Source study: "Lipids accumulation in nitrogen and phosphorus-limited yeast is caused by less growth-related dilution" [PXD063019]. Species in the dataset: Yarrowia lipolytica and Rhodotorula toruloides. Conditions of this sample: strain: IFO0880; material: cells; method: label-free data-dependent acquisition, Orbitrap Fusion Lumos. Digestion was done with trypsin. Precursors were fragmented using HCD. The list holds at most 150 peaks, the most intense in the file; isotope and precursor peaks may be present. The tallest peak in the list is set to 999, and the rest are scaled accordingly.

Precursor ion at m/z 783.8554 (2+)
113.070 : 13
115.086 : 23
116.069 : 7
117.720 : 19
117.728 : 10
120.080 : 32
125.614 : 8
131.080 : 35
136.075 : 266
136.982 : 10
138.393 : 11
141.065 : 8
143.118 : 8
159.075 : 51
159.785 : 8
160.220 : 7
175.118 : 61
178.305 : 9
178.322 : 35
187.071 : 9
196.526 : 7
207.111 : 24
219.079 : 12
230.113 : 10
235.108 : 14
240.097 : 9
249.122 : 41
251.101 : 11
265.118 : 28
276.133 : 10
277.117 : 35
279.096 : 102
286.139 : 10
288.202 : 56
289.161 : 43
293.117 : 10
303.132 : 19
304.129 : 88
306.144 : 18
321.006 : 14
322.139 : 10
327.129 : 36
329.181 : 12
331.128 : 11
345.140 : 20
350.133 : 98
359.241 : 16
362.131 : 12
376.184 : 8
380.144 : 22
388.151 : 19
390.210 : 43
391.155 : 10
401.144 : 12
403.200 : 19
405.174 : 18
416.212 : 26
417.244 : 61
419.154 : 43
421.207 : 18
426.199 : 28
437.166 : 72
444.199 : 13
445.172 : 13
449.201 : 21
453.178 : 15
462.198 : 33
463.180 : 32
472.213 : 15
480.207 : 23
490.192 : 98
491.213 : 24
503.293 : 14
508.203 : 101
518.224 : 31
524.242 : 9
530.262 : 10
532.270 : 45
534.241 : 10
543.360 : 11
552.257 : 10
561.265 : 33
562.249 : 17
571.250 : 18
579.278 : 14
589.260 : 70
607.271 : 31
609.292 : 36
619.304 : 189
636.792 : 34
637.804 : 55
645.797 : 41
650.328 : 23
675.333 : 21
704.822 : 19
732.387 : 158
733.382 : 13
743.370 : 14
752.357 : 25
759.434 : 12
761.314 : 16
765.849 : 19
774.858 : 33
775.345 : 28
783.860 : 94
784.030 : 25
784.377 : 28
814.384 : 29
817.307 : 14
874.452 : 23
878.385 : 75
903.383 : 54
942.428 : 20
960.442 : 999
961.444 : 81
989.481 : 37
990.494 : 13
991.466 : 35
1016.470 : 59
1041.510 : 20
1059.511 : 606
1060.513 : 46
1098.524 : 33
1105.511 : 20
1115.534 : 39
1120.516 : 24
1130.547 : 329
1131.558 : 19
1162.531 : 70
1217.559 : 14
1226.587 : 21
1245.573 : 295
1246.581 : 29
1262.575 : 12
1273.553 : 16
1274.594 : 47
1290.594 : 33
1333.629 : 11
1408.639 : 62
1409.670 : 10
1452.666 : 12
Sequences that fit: {"GTYDAVC(nem)LSDELR": "very strong, 99%"}
Elemental formula: C66H103N17O25S
Error: -4.4 ppm
Intensity explained: 68%
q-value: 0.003
Observed mass: 1565.696 Da
Order not fixed by the main ion series: G1-T2
Fragment ions:
131.080: a2
136.075: immonium Y
141.065: b2-H2O
159.075: b2
175.118: y1
187.071: DA internal
251.101: YD-CO internal
265.118: TY internal
279.096: YD internal
286.139: DAV internal
288.202: y2
304.129: b3-H2O
322.139: b3
350.133: YDA internal
362.131: TYD-H2O internal
380.144: TYD internal
417.244: y3
419.154: b4-H2O
437.166: b4
449.201: YDAV internal
472.213: y7-NH3++
480.207: a5
490.192: b5-H2O
508.203: b5
530.262: y8++
532.270: y4
579.278: a6
589.260: b6-H2O
607.271: b6
619.304: y5
704.822: y11++
732.387: y6
774.858: prec-H2O++
775.345: prec-NH3++
783.860: prec++
942.428: y7-H2O
960.442: y7
961.444: y7 iso1
1041.510: y8-H2O
1059.511: y8
1060.513: y8 iso1
1130.547: y9
1131.558: y9 iso1
1245.573: y10
1246.581: y10 iso1
1408.639: y11